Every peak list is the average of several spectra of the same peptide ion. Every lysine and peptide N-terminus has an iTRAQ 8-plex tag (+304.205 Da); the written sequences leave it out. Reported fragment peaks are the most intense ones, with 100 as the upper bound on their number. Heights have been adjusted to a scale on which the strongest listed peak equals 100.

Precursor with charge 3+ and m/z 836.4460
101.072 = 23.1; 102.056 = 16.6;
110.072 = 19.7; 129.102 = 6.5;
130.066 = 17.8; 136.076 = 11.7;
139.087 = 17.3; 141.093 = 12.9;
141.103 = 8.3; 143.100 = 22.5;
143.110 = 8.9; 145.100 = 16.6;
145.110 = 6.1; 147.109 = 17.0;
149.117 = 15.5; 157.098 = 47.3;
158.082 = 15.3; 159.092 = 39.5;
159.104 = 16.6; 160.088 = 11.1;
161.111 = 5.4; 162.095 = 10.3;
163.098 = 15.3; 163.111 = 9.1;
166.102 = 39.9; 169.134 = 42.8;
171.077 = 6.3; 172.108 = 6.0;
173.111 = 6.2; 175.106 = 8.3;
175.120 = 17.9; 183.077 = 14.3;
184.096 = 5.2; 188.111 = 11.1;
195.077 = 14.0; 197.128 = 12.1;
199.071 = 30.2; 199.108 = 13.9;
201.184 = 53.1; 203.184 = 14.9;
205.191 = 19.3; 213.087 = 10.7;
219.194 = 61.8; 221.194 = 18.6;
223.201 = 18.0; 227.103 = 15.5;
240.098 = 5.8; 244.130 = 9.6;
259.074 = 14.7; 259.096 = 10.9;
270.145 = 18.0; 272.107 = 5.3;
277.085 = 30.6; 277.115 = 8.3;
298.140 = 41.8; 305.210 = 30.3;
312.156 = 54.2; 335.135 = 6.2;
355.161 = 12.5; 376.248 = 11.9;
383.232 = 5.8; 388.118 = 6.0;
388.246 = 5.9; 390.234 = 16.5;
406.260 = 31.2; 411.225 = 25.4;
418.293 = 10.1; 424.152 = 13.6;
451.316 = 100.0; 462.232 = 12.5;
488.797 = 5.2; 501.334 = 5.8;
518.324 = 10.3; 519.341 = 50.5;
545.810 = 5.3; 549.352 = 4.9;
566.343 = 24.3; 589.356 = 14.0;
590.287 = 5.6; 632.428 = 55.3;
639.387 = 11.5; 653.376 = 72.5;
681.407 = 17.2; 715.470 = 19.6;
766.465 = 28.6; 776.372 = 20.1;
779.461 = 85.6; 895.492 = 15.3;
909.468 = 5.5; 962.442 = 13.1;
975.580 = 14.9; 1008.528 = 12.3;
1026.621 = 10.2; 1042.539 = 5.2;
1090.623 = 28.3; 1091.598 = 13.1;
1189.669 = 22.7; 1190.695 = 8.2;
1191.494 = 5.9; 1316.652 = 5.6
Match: TIIM(ox)PVDVFEM(ox)ELSDK (prob. 0.99)
Mods: oxidation on M4 and oxidation on M11 | Calculated mass: 2506.3160 Da | Explained intensity: 37% | Taxon: Escherichia coli | Order taken from the database: P5-V6, F9-E10
Assignments: 102.056 is Imm-E, 305.210 is cleaved tag, 312.156 is int. PVD, 406.260 is b1, 411.225 is int. PVDV, 424.152 is int. FEM(ox), 451.316 is y1, 501.334 is b2-H2O, 519.341 is b2, 566.343 is y2, 632.428 is b3, 653.376 is y3, 715.470 is b4-CH4SO, 766.465 is y4, 779.461 is b4, 895.492 is y5, 975.580 is b6, 1026.621 is b7-CH4SO, 1042.539 is y6, 1090.623 is b7, 1189.669 is b8

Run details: Taxonomy: Escherichia coli. The peptide ions were fragmented by HCD.